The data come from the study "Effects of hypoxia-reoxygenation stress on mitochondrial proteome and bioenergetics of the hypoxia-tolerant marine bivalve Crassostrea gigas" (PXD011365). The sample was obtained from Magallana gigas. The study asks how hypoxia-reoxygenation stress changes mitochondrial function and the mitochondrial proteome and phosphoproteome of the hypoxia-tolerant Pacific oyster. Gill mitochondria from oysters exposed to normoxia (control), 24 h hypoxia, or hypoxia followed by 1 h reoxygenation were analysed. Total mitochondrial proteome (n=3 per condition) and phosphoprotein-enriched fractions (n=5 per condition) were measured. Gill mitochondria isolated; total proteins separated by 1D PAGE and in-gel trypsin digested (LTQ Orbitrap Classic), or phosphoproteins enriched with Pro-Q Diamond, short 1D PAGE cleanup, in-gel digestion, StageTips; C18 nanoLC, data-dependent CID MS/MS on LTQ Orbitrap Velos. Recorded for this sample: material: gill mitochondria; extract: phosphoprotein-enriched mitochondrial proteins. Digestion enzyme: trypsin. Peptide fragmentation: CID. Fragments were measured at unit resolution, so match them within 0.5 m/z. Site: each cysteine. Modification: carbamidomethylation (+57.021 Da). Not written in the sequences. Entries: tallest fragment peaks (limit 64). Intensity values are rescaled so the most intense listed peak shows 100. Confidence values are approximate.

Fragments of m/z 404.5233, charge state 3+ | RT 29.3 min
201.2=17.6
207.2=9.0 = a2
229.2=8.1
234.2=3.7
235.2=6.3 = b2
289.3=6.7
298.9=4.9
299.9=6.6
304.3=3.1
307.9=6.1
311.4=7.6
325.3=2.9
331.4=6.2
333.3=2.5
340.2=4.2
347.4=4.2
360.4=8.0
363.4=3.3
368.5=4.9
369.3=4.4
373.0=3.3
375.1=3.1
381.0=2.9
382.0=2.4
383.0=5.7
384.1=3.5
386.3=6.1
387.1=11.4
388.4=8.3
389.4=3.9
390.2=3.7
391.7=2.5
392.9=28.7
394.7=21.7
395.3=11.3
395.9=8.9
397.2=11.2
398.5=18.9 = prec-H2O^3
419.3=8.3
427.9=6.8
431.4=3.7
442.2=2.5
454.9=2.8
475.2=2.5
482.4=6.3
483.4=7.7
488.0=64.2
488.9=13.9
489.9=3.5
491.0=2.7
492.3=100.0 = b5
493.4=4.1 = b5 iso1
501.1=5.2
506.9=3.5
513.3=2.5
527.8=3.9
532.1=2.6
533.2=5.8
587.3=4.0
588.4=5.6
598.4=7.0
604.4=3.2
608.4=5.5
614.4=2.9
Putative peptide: FSDAAVDDMLK - low